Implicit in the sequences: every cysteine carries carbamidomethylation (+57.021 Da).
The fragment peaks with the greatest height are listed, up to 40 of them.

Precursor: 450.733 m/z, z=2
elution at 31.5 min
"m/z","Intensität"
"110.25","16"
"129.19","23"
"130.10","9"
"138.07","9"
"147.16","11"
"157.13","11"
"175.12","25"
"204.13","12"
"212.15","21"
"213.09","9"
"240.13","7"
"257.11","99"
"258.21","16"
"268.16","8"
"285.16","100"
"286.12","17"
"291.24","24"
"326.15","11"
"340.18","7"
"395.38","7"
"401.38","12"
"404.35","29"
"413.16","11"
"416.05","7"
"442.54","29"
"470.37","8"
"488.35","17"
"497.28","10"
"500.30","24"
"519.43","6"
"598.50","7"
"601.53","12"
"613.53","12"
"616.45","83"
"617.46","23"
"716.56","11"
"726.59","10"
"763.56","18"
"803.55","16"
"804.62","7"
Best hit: HFPDLSGK
Confidence: 99%
Modifications: none; Molecular formula: C41H61N11O12; Monoisotopic mass: 899.4501 Da; Matched intensity: 59%; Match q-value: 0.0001; Protein match: Lysine--tRNA ligase (lysS, A0A2N9AQG4); Species: Methylorubrum extorquens
Ions assigned: 147.16 is y1 | 204.13 is y2 | 291.24 is y3 | 404.35 is y4 | 519.43 is y5 | 616.45 is y6 | 763.56 is y7 | 285.16 is b2 | 497.28 is b4 | 129.19 is y1-H2O | 598.50 is y6-H2O | 268.16 is b2-NH3 | 240.13 is b4-H2O^2 | 340.18 is b6-H2O^2 | 257.11 is a2 | 617.46 is y6+i

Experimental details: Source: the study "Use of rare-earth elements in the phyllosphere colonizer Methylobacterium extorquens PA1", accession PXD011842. The analysed material came from Methylorubrum extorquens PA1. The sample: strain: PA1; material: bacterial cells. Enzyme used for proteolysis: trypsin. The fragmentation method was HCD, and the measurements were made on Orbitrap Fusion. Fragment masses are of low resolution, good to about 0.5 m/z.